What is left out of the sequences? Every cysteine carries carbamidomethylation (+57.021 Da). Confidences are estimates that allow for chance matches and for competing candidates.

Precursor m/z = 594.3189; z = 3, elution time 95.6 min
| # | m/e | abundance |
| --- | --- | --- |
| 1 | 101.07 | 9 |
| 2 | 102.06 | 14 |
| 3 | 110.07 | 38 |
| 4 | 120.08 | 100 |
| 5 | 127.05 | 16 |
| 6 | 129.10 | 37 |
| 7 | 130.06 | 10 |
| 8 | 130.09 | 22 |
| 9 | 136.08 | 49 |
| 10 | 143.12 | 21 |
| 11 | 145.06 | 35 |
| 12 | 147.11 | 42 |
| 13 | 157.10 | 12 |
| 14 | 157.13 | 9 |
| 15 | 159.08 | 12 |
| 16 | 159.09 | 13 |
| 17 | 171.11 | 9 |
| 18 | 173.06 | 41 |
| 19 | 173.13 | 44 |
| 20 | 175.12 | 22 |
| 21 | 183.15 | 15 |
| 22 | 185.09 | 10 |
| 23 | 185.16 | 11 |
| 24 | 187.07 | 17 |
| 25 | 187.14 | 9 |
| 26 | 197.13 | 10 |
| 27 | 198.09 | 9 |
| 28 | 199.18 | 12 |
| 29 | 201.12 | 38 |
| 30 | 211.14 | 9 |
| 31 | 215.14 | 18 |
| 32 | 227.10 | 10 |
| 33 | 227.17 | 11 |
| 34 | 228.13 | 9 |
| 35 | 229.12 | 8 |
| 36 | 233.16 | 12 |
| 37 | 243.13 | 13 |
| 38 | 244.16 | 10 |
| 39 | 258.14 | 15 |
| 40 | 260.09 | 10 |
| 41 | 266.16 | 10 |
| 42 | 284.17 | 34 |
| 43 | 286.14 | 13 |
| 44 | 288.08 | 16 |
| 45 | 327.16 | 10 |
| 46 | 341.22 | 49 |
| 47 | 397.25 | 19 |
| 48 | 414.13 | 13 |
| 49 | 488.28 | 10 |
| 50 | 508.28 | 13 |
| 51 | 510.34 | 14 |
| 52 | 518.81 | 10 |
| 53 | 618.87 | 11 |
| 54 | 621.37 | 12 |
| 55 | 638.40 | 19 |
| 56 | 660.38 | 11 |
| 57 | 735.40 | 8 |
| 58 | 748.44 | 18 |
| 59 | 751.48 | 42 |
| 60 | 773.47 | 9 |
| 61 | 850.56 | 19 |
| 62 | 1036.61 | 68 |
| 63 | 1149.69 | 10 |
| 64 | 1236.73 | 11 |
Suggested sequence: N[Deamidated]GDGSLSIGEVLQLLHK
Confidence: near certain, 99%
Calculated monoisotopic mass: 1779.9367 Da; Explained intensity: 50%; Backbone bonds with an ion: 12 of 16; Order not fixed by the main ion series: N1-G2, G4-L6, G9-E10
Ions assigned:
| m/z | ion |
|---|---|
| 101.07 | imm. Q |
| 102.06 | imm. E |
| 110.07 | imm. H |
| 129.10 | y1-H2O |
| 130.09 | y1-NH3 |
| 145.06 | a2 |
| 147.11 | y1 |
| 173.06 | b2 |
| 258.14 | int. GSL |
| 260.09 | a3 |
| 266.16 | y2-H2O |
| 284.17 | y2 |
| 286.14 | int. GEV |
| 288.08 | b3 |
| 341.22 | int. VLQ |
| 397.25 | y3 |
| 414.13 | b5-H2O |
| 510.34 | y4 |
| 518.81 | y9^2+ |
| 618.87 | y11^2+ |
| 621.37 | y5-NH3 |
| 638.40 | y5 |
| 751.48 | y6 |
| 850.56 | y7 |
| 1036.61 | y9 |
| 1149.69 | y10 |
| 1236.73 | y11 |

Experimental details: The sample material stems from Homo sapiens. Sample details: material: saliva; clinical group: healthy; fraction: 8. Peptides were produced with trypsin as the protease. Fragmentation type: HCD.